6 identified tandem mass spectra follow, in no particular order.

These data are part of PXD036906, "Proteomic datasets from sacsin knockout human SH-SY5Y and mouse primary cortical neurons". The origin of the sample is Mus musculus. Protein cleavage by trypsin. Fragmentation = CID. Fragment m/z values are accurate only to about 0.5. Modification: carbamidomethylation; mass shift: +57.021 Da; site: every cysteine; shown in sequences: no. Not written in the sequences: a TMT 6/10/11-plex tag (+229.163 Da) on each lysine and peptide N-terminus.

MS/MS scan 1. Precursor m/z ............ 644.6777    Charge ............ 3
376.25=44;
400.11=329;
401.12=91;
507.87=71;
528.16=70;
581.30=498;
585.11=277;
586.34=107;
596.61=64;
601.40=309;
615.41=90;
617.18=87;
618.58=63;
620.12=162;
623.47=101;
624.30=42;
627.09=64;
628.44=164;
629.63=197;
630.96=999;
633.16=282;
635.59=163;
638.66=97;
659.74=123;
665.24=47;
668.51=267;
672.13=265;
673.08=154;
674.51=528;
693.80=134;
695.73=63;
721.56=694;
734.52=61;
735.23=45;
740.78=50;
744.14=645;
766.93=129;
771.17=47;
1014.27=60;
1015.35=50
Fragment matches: 400.11 [y(3)], 401.12 [y(3) iso1], 528.16 [y(4)], 581.30 [b(7)^2], 585.11 [y(5)], 630.96 [b(8)^2], 638.66 [p-18^3], 665.24 [b(9)-18^2], 672.13 [y(6)], 674.51 [b(9)^2], 693.80 [b(10)-18^2], 766.93 [b(11)^2], 771.17 [y(7)], 1014.27 [b(6)]
Sequences that fit:
1) LVQWEEFVSGQPQR, probability 90%

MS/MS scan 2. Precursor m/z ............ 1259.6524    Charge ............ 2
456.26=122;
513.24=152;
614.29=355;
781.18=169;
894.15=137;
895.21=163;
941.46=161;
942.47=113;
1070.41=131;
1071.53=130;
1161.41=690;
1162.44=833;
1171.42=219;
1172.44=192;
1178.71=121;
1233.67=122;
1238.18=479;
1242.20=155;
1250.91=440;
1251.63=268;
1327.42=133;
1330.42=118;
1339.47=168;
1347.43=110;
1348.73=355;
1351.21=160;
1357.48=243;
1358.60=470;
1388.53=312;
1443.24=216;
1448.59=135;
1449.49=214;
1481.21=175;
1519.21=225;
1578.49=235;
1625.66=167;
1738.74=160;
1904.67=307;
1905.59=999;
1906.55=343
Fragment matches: 456.26 [b(2)], 513.24 [b(3)], 614.29 [b(4)], 781.18 [y(6)], 894.15 [y(7)], 941.46 [b(7)], 942.47 [b(7) iso1], 1070.41 [b(8)], 1161.41 [y(10)], 1171.42 [b(9)], 1172.44 [b(9) iso1], 1250.91 [p-18^2], 1330.42 [y(11)-17], 1339.47 [b(10)-18], 1347.43 [y(11)], 1357.48 [b(10)], 1448.59 [y(12)], 1904.67 [y(16)]
Sequences that fit:
1) ILGTPTEETWPGILSNEEFR, probability 90%

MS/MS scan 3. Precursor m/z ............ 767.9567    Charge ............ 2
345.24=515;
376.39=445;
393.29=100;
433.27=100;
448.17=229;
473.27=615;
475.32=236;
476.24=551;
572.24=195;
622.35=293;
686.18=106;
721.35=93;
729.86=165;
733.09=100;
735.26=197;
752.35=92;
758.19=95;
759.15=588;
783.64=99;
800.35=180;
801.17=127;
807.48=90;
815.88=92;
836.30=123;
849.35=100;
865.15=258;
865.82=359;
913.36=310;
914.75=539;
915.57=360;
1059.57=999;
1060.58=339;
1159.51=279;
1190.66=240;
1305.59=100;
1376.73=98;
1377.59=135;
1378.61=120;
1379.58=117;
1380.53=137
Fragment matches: 345.24 [b(1)], 376.39 [y(1)], 448.17 [a(2)], 475.32 [y(2)], 476.24 [b(2)], 622.35 [y(3)], 686.18 [b(4)], 735.26 [y(4)], 759.15 [p-18^2], 800.35 [b(5)], 849.35 [y(5)], 913.36 [b(6)], 1059.57 [y(7)], 1159.51 [b(8)], 1190.66 [y(8)]
Sequences that fit:
1) DMPLNIFVK, probability 99%

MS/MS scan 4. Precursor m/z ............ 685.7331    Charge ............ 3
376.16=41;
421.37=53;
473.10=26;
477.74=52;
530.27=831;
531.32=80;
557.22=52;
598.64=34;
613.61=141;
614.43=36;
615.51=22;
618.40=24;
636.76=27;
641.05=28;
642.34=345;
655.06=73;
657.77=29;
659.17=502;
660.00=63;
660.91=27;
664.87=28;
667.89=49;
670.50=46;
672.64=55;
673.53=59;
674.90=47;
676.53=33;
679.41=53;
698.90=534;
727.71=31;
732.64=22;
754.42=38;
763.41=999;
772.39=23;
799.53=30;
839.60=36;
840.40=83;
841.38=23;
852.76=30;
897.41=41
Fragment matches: 376.16 [y(1)], 473.10 [b(3)], 530.27 [y(3)], 531.32 [y(3) iso1], 613.61 [b(11)^2], 642.34 [b(12)^2], 659.17 [y(4)], 660.00 [y(4) iso1], 698.90 [b(13)^2], 763.41 [b(14)^2], 772.39 [y(5)], 840.40 [b(16)^2]
Sequences that fit:
1) GSVVGNLAADLGLEPGK, probability 90%

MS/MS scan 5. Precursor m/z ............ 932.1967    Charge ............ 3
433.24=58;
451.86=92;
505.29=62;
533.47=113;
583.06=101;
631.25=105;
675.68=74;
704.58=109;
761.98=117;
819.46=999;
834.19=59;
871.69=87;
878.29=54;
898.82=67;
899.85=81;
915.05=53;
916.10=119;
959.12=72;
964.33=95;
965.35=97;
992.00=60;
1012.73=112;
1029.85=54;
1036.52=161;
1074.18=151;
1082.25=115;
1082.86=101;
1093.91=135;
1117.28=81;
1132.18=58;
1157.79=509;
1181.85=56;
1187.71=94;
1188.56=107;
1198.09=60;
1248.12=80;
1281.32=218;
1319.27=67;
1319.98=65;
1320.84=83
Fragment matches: 433.24 [y(2)], 631.25 [y(4)], 761.98 [b(10)^2], 819.46 [b(11)^2], 871.69 [y(12)^2], 878.29 [b(6)], 959.12 [y(14)^2], 965.35 [b(7)], 1082.86 [b(16)^2], 1132.18 [b(17)^2], 1157.79 [y(9)], 1181.85 [b(18)^2], 1198.09 [y(18)^2], 1248.12 [y(19)^2]
Sequences that fit:
1) AVSEYVSSIKDPSNLDVVGK, probability 99%

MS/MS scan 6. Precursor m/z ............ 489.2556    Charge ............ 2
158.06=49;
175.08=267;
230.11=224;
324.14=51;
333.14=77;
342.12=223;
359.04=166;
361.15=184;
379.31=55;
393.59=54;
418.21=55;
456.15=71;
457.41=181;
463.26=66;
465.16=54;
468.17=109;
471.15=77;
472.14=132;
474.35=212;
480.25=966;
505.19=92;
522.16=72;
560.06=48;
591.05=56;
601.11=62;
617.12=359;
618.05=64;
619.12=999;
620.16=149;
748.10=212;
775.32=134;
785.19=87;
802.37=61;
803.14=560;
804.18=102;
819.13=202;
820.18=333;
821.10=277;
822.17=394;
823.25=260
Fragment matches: 158.06 [y(1)-17], 175.08 [y(1)], 333.14 [a(1)], 342.12 [y(3)-17], 359.04 [y(3)], 361.15 [b(1)], 418.21 [b(2)], 456.15 [y(4)-17], 480.25 [p-18^2], 505.19 [b(3)], 560.06 [y(5)], 601.11 [b(4)-18], 617.12 [y(6)], 618.05 [y(6) iso1], 619.12 [b(4)], 620.16 [b(4) iso1], 785.19 [b(6)-18], 803.14 [b(6)], 804.18 [b(6) iso1]
Sequences that fit:
1) MGSNPSR, probability 95%